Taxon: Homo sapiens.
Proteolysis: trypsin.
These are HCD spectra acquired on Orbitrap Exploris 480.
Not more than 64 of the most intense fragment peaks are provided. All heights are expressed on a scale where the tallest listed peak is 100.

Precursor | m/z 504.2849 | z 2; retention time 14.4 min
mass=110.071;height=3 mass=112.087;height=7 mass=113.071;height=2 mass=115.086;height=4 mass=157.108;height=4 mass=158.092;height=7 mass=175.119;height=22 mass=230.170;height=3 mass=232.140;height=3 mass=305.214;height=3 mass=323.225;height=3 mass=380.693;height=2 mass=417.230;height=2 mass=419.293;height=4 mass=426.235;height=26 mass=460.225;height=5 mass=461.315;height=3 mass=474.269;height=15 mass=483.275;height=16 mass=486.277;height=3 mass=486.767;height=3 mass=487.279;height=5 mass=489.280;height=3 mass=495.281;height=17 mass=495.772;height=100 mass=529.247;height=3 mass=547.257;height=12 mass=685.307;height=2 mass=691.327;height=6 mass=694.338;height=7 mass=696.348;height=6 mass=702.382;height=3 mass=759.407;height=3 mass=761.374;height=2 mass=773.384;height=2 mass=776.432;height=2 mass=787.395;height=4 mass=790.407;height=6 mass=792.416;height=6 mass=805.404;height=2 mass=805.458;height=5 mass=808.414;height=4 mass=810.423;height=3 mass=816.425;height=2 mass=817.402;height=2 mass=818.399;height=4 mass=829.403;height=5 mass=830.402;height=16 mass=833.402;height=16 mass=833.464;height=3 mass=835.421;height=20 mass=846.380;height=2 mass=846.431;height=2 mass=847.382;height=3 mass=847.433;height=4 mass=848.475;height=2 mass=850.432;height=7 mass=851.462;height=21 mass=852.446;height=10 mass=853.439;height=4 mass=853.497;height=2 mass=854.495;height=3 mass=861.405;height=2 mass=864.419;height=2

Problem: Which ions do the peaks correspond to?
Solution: 175.119 is y1 +R; 232.140 is y2 +G; 460.225 is y6; 547.257 is y7 +S; 461.315 is b1 +(tmtpro)-R; 776.432 is b6; 417.230 is b7 2+ +G; 157.108 is y1-H2O; 158.092 is y1-NH3; 529.247 is y7-H2O; 702.382 is b5-NH3; 759.407 is b6-NH3; 816.425 is b7-NH3; 495.281 is precursor-H2O 2+; 495.772 is precursor-NH3 2+; 112.087 is immonium R-NH3; 305.214 is cleaved tag

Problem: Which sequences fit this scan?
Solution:
1) (tmtpro)-RSGGGGGR, probability 95%

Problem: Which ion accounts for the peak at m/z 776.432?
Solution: The peak at m/z 776.432 is assigned to b6, which represents the first 6 residues (RSGGGG), charge 1+.

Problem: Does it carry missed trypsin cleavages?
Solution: The number of missed sites is 1: after R1.

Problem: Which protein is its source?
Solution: IQCJ-SCHIP1 readthrough transcript protein (IQCJ-SCHIP1, B3KU38), residues 206 to 213 (shared; other genes: 2).